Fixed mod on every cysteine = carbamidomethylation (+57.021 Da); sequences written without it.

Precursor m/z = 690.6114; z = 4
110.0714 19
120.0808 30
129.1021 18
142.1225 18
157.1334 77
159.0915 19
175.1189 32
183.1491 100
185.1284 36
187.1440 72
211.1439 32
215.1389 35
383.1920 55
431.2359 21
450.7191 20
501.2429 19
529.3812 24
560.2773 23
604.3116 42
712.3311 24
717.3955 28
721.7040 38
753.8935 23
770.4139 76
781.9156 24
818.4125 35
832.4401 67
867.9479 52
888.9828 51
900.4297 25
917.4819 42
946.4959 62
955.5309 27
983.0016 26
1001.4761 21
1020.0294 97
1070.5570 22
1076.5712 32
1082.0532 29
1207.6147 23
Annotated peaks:
175.1189 y1+ +R
431.2359 y4+ +AAN
560.2773 y5+ +E
770.4139 y7+ +PL
955.5309 y9+ +GK
1070.5570 y10+ +D
1207.6147 y11+ +H
604.3116 y11++
753.8935 y13++ +WL
818.4125 y14++ +E
867.9479 y15++ +V
917.4819 y16++ +V
983.0016 y17++ +M
1082.0532 y19++ +PT
721.7040 y19+++
215.1389 b2+ +LT
187.1440 a2+
183.1491 internal PI-CO
211.1439 internal PI
383.1920 internal PIGD
110.0714 Imm-H
159.0915 Imm-W
Candidates, best first: {"LTPIGDPTMVVEWLHDGKPLEAANR": "very high"}
Mods: none
Theoretical neutral mass: 2758.4112 Da
Error: +1.9 ppm
Explained intensity: 56%
Source protein: Titin (TTN, Q8WZ42)
Residues: 1726-1750
Taxon: Homo sapiens
Observed mass: 2758.416 Da

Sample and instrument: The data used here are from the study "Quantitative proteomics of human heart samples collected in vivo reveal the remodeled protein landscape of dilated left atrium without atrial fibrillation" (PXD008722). The origin of the sample is Homo sapiens. The sample: material: right atrium biopsy; clinical group: mitral valve regurgitation; fraction: 5. The proteins underwent trypsin digestion. Fragmentation by HCD; spectra measured on Q Exactive.